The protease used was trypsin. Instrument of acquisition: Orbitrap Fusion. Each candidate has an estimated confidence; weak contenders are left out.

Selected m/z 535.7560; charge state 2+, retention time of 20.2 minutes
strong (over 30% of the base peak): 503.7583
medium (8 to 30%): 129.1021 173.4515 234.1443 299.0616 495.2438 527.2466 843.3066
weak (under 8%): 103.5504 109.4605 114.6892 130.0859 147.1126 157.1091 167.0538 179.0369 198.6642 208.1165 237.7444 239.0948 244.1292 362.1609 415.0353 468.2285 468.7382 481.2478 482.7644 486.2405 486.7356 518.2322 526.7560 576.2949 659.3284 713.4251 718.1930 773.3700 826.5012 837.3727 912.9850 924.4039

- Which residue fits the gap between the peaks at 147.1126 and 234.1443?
  For a gap of 87.0317, the match is serine (S), with residue mass 87.0320.

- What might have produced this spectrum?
  RGFTNM(ox)NSK 98%

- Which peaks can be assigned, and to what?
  [(129.1021, "y1-H2O"), (130.0859, "y1-NH3"), (147.1126, "y1"), (234.1443, "y2"), (362.1609, "b6++"), (503.7583, "p-CH4SO++"), (526.7560, "p-H2O++"), (527.2466, "p-NH3++"), (576.2949, "b5"), (659.3284, "b6-CH4SO"), (773.3700, "b7-CH4SO"), (837.3727, "b7"), (924.4039, "b8")]